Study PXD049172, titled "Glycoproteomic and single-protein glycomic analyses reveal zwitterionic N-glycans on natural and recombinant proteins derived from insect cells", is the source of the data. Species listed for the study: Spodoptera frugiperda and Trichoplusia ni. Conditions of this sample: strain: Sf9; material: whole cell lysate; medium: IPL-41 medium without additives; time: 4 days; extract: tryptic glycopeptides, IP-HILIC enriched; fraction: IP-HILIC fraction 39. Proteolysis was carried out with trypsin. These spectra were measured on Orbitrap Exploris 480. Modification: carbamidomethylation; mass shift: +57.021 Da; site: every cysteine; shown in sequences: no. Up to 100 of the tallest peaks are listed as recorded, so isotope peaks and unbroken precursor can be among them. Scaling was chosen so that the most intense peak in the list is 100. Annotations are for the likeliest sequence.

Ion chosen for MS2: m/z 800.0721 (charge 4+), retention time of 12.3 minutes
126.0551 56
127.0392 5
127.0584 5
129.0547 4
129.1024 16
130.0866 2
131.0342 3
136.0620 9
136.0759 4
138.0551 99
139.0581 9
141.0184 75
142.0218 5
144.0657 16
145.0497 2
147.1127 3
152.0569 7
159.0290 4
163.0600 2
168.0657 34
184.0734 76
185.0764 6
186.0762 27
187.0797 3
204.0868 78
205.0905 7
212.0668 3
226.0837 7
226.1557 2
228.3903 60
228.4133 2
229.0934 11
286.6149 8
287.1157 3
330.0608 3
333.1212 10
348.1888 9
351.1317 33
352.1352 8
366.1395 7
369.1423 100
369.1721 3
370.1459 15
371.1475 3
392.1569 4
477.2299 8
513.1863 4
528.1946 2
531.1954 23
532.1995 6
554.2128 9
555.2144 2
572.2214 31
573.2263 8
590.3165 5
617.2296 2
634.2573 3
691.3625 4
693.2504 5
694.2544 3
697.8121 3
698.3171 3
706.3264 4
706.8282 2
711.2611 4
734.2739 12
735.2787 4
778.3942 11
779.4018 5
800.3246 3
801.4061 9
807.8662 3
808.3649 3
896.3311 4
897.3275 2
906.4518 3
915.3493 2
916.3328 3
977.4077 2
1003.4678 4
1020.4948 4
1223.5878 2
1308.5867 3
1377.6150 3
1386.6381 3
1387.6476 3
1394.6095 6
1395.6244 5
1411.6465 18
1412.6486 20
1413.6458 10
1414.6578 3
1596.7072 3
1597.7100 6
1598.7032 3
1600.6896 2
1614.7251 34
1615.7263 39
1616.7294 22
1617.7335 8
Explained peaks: 147.1127 y1, 348.1888 y3, 477.2299 y4, 590.3165 y5, 691.3625 y6, 778.3942 y7, 906.4518 y8, 1020.4948 y9, 229.0934 b2, 392.1569 b3, 634.2573 b5, 129.1024 y1-H2O, 130.0866 y1-NH3, 1003.4678 y9-NH3, 212.0668 b2-NH3, 617.2296 b5-NH3, 138.0551 HexNAc fragment oxonium, 144.0657 HexNAc fragment oxonium, 168.0657 HexNAc-2H2O oxonium, 186.0762 HexNAc-H2O oxonium, 204.0868 HexNAc oxonium, 366.1395 HexHexNAc oxonium, 528.1946 Hex2HexNAc oxonium, 706.3264 Y0²⁺, 807.8662 Y1²⁺, 1411.6465 Y0, 1614.7251 Y1, 136.0759 imm. Y, 139.0581 HexNAc fragment oxonium isotope, 187.0797 HexNAc-H2O oxonium isotope, 205.0905 HexNAc oxonium isotope, 706.8282 Y0²⁺ isotope, 779.4018 y7 isotope, 808.3649 Y1²⁺ isotope, 1412.6486 Y0 isotope, 1413.6458 Y0 2nd isotope, 1414.6578 Y0 3rd isotope, 1615.7263 Y1 isotope, 1616.7294 Y1 2nd isotope, 1617.7335 Y1 3rd isotope
Proposed peptide: NNYN[Glycan:HexNAc4Hex6]QSTLESNK selected as M+1, probability 90%
Mods: an N-glycan of composition HexNAc4Hex6 on N4; Share of listed intensity explained: 44%; Bonds covered: 9 of 11; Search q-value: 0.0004; Taxon: Spodoptera frugiperda; Measured neutral mass: 3196.259 Da (M+1 peak)